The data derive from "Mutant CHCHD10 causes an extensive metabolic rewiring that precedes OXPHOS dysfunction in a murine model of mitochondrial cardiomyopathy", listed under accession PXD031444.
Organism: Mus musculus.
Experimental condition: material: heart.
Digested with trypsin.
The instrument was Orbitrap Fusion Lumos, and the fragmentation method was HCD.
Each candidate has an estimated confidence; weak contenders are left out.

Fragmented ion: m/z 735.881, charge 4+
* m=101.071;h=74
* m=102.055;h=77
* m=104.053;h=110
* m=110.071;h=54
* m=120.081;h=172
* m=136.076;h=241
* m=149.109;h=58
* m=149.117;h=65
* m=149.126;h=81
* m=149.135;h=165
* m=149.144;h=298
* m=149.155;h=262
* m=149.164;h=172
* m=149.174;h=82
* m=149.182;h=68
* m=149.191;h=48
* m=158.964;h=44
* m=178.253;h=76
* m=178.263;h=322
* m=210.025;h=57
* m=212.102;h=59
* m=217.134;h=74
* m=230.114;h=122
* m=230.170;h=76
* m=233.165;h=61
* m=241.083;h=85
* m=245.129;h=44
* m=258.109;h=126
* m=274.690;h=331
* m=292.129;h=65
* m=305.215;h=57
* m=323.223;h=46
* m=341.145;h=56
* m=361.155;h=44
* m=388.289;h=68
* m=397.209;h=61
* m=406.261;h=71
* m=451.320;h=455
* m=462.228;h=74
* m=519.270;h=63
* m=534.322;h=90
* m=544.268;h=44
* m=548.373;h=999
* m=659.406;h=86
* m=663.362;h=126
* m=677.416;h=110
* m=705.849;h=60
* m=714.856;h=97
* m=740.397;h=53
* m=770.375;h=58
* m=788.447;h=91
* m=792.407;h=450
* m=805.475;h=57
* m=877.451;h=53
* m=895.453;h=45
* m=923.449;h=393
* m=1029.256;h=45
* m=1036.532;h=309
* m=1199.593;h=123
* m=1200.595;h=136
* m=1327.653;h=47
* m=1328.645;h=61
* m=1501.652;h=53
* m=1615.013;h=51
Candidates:
- (tmtpro)-TQQ(deam)EMLYQTQMSTFIQEPK(tmtpro): probable, 90%
- (tmtpro)-TQ(deam)QEMLYQTQMSTFIQEPK(tmtpro): unlikely, 5%
Too few site-determining ions to place the modification firmly.
Modifications: a TMTpro tag on the N-terminus, deamidation on Q3 and a TMTpro tag on K19
Calculated mass: 2939.4906 Da
Intensity explained: 63%
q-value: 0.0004
From protein: Titin (Ttn, A2ASS6)
Protein's organism: Mus musculus
Fragment matches for the leading candidate: 548.373 y2, 451.320 y1, 792.407 b4, 923.449 b5, 274.690 y2^2+, 1036.532 b6, 136.076 imm Y, 120.081 imm F, 1200.595 b7 isotope, 258.109 int. QQ(deam), 663.362 b3, 1199.593 b7, 230.114 int. QT, 677.416 y3, 104.053 imm M, 788.447 y4-NH3, 534.322 b2, 659.406 y3-H2O, 102.055 imm E, 101.071 imm Q, 406.261 b1, 292.129 int. YQ, 1328.645 b8 isotope, 212.102 int. QT-H2O, 305.215 whole tag, 805.475 y4, 1327.653 b8, 895.453 a5, 361.155 int. TQM